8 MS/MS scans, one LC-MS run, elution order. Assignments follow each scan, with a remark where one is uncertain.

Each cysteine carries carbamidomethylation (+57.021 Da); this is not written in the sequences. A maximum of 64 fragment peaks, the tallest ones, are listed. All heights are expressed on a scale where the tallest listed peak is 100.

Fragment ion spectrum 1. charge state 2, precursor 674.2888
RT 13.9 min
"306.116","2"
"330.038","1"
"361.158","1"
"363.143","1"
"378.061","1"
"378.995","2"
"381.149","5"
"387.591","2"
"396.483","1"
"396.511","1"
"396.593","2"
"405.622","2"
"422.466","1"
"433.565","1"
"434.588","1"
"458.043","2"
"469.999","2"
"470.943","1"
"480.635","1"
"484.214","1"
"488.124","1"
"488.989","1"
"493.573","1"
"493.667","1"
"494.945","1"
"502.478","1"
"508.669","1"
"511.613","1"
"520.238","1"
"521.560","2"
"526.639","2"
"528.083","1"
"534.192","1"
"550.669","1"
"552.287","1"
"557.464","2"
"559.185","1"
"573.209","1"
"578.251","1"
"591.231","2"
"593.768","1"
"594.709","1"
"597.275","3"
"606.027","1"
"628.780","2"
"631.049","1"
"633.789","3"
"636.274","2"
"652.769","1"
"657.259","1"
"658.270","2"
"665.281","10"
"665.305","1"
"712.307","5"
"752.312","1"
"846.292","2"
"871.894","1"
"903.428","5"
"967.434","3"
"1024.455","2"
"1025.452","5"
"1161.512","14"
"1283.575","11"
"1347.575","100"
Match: ADHGPSAN(deam)GM(ox)AFR
Confidence in the match: uncertain
Matched peaks: {"597.275": "y5", "712.307": "y6 +N(deam)", "967.434": "y9 +PSA", "484.214": "y9^2", "1024.455": "y10 +G", "1161.512": "y11 +H", "381.149": "b4", "636.274": "b7 +PSA", "903.428": "y9-CH4SO", "306.116": "b3-H2O", "363.143": "b4-H2O", "665.281": "parent-H2O^2", "1347.575": "parent"}

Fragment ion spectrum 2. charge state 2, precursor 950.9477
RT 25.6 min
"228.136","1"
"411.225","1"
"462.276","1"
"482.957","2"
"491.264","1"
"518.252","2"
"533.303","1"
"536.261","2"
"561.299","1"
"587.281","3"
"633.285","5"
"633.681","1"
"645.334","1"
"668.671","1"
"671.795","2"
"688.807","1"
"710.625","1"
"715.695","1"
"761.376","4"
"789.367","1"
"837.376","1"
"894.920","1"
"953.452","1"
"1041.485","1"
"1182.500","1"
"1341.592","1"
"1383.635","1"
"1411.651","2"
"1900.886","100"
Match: LNVYASAEYEKN(deam)DEVR
Confidence in the match: probable
Modifications: deamidation on N12
Monoisotopic mass: 1899.8850 Da
Precursor mass error: -2.2 ppm
Species: Caulobacter vibrioides
Matched peaks: {"518.252": "y4", "633.285": "y5 +N(deam)", "761.376": "y6 +K", "1411.651": "y12", "837.376": "y14^2 +VY", "228.136": "b2 +LN", "561.299": "b5 +VYA", "1383.635": "b12", "533.303": "a5", "1900.886": "parent"}

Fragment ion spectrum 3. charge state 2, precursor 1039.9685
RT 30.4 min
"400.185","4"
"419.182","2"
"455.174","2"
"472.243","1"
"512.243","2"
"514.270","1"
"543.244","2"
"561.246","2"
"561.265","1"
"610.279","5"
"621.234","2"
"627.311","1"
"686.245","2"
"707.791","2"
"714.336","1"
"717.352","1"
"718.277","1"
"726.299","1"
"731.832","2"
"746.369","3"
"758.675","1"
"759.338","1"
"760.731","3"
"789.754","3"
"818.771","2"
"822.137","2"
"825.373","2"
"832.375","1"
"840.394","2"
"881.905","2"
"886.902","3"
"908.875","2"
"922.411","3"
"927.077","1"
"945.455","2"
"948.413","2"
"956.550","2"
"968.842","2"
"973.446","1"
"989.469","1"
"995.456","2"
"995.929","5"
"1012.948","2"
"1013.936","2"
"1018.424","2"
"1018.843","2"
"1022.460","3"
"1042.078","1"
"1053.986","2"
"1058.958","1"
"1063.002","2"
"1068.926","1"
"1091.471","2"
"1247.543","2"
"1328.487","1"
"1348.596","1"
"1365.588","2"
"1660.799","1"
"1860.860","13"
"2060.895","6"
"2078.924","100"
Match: GENVINSQFEEDRAAEAEA
Confidence in the match: secure
Modifications: none
Monoisotopic mass: 2077.9189 Da
Precursor mass error: +1.7 ppm
Species: Caulobacter vibrioides
Matched peaks: {"419.182": "y4", "561.246": "y6 +AA", "717.352": "y7 +R", "832.375": "y8 +D", "1365.588": "y12", "840.394": "y15^2 +INS", "400.185": "b4", "627.311": "b6 +IN", "714.336": "b7 +S", "989.469": "b9 +QF", "1247.543": "b11 +EE", "1860.860": "b17", "995.456": "b18^2 +E", "543.244": "y6-H2O", "610.279": "b6-NH3", "825.373": "b8-NH3", "886.902": "b16-NH3^2", "922.411": "b17-NH3^2", "2078.924": "parent"}

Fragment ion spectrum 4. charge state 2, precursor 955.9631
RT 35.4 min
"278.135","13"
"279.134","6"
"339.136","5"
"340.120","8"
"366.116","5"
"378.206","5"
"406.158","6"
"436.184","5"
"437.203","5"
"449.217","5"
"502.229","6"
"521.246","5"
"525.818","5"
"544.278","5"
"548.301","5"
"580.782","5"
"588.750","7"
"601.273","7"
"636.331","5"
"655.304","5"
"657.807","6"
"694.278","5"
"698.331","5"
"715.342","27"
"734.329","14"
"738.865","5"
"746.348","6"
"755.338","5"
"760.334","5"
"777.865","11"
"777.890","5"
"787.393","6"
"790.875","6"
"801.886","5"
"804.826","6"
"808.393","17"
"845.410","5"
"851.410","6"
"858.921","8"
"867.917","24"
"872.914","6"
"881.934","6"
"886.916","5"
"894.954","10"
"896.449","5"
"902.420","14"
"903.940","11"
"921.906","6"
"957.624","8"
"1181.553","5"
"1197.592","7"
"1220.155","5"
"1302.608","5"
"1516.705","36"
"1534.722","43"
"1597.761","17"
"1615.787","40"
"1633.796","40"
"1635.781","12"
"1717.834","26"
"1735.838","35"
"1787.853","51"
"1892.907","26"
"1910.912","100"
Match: NAGNPFLKPEESYSVTAS
Confidence in the match: favoured
Matched peaks: {"278.135": "y3 +TAS", "777.890": "y14^2", "601.273": "b6", "1197.592": "b11", "1534.722": "b14 +SYS", "1633.796": "b15 +V", "867.917": "b16^2 +T", "715.342": "b13-H2O^2", "1516.705": "b14-H2O", "1615.787": "b15-H2O", "808.393": "b15-H2O^2", "858.921": "b16-H2O^2", "1787.853": "b17-H2O", "1910.912": "parent", "437.203": "int. SYSV"}

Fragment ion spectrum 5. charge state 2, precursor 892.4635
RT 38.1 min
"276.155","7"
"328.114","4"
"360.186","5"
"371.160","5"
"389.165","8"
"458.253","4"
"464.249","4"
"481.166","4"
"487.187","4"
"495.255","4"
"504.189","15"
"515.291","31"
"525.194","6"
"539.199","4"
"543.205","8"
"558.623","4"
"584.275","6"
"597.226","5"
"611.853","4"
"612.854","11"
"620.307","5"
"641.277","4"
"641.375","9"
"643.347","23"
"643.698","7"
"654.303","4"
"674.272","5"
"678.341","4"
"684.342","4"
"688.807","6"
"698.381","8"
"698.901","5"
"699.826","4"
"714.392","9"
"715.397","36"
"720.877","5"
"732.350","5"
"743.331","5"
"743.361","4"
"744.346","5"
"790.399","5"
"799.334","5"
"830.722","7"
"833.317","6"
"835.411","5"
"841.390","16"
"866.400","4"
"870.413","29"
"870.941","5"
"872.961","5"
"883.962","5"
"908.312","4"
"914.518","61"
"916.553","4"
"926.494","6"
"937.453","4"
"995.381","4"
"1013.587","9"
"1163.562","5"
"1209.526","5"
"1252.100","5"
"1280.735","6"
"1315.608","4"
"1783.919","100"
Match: STEADGPLVSLAGAPATAR
Confidence in the match: probable
Modifications: none
Monoisotopic mass: 1782.9112 Da
Precursor mass error: +0.7 ppm
Species: Caulobacter vibrioides
Matched peaks: {"515.291": "y5", "643.347": "y7 +GA", "714.392": "y8 +A", "914.518": "y10 +SL", "1013.587": "y11 +V", "1280.735": "y14 +GPL", "698.381": "y15^2 +D", "389.165": "b4", "504.189": "b5 +D", "870.413": "b9", "371.160": "b4-H2O", "543.205": "b6-H2O", "883.962": "parent-NH3^2", "1783.919": "parent"}

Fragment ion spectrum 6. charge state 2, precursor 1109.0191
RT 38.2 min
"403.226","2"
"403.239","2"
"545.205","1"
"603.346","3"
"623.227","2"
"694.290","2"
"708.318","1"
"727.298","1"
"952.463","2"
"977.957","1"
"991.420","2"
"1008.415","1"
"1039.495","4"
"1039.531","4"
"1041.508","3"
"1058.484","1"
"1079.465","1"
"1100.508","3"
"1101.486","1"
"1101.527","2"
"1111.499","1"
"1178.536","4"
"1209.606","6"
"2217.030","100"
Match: TYN(deam)NEANTVAVSDYATVDLR
Confidence in the match: uncertain
Also possible: TYNN(deam)EANTVAVSDYATVDLR (uncertain)
Localization is not certain.
Species: Caulobacter vibrioides
Matched peaks, taking the likeliest candidate: {"403.226": "y3 +DLR", "603.346": "y5 +TV", "952.463": "y8 +DYA", "1039.495": "y9 +S", "1209.606": "y11 +AV", "1058.484": "y19^2", "623.227": "b5", "1008.415": "b9", "1079.465": "b10 +A", "1178.536": "b11 +V", "1100.508": "parent-NH3^2"}

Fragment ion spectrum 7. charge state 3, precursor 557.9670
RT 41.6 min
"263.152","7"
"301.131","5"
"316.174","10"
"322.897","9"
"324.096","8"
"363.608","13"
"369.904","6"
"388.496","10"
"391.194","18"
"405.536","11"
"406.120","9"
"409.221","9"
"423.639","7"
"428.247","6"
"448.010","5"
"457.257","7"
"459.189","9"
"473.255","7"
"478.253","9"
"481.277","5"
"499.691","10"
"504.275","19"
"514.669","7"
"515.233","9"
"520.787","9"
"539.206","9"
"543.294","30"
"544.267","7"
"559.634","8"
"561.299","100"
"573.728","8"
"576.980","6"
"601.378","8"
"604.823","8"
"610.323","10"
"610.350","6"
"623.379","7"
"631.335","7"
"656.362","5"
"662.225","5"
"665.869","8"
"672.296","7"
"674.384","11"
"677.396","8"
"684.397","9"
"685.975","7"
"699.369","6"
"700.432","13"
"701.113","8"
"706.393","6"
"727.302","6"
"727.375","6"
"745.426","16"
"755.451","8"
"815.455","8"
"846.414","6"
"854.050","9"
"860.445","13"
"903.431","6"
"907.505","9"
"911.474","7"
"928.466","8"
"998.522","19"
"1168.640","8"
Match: DQVIKDLDALGIESR
Confidence in the match: secure
Modifications: none
Monoisotopic mass: 1670.8839 Da
Precursor mass error: -2.8 ppm
Species: Caulobacter vibrioides
Matched peaks: {"391.194": "y3 +ESR", "504.275": "y4 +I", "561.299": "y5 +G", "674.384": "y6 +L", "745.426": "y7 +A", "860.445": "y8 +D", "699.369": "b6", "998.522": "b9 +LDA", "1168.640": "b11 +LG", "543.294": "y5-H2O", "544.267": "y5-NH3", "656.362": "y6-H2O", "706.393": "y13-NH3^2"}

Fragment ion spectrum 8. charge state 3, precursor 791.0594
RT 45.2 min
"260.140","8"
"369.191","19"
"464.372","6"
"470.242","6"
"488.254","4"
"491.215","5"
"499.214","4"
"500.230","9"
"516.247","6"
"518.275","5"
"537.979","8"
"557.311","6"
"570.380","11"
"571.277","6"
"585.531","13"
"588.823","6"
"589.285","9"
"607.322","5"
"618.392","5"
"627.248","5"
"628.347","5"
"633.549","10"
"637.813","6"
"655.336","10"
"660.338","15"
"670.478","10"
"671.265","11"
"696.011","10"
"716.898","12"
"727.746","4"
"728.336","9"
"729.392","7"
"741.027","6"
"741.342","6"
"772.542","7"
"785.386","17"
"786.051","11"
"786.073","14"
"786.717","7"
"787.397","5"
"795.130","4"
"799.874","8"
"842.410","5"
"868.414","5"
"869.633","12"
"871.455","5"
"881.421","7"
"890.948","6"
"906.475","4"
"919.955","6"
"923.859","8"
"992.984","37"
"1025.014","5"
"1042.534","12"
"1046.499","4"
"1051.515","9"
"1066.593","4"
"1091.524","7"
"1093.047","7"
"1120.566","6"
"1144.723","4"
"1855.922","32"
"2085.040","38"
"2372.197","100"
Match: WTVEN(deam)GVVASYIHNATAPDLGR
Confidence in the match: uncertain
Also possible: WTVENGVVASYIHN(deam)ATAPDLGR (outside chance)
Localization is not certain.
Matched peaks, taking the likeliest candidate: {"557.311": "y5", "628.347": "y6 +A", "729.392": "y7 +T", "1051.515": "y10 +HNA", "1855.922": "y18", "992.984": "y19^2 +E", "1042.534": "y20^2 +V", "1093.047": "y21^2 +T", "516.247": "b4", "655.336": "y12-H2O^2", "919.955": "y18-NH3^2", "369.191": "b3-H2O", "671.265": "b6-NH3", "868.414": "b8-H2O", "260.140": "a2", "488.254": "a4", "785.386": "parent-NH3^3"}

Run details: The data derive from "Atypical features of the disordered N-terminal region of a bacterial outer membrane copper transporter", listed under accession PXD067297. Derived from Caulobacter vibrioides NA1000. Sample details: strain: NA1000; medium: PYE. Proteolysis was carried out with trypsin. MS used: timsTOF Pro.